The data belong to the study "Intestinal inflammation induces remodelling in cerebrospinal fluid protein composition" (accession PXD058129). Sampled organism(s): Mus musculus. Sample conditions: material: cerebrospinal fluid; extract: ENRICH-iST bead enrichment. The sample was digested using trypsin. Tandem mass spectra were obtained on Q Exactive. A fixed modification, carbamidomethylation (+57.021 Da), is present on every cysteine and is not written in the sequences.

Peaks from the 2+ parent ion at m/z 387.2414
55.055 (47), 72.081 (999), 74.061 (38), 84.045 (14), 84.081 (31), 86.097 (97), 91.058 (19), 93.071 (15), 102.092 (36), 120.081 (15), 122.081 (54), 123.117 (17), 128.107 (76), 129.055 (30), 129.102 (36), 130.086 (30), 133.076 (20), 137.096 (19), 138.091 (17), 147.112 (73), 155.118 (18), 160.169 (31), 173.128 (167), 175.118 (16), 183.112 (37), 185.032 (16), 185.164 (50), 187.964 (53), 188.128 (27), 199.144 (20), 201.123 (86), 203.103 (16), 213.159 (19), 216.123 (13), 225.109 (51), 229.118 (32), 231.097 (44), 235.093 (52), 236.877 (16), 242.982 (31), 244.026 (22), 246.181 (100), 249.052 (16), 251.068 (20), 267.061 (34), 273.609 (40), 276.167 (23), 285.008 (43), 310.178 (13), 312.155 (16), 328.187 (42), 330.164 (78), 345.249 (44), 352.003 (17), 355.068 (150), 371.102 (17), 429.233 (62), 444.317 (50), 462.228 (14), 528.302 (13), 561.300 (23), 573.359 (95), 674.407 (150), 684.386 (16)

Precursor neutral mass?
The neutral mass is 772.468 Da, from (m/z − 1.00728) × 2.

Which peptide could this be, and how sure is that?
VTEVVVK (99%)

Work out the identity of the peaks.
72.081 = imm(V), 74.061 = imm(T), 84.045 = imm(E-H2O), 84.081 = imm(K-NH3), 129.102 = y1-H2O, 130.086 = y1-NH3, 147.112 = y1, 173.128 = a2, 183.112 = b2-H2O, 199.144 = internal-VV, 201.123 = b2, 203.103 = internal-TE-CO, 229.118 = internal-EV, 231.097 = internal-TE, 246.181 = y2, 312.155 = b3-H2O, 328.187 = internal-EVV, 330.164 = b3, 345.249 = y3, 429.233 = b4, 444.317 = y4, 528.302 = b5, 573.359 = y5, 674.407 = y6

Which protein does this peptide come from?
Clusterin (Clu, Q06890), residues 401 to 407.

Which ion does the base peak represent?
The annotation at m/z 72.081 is imm(V), which stands for the immonium ion of valine.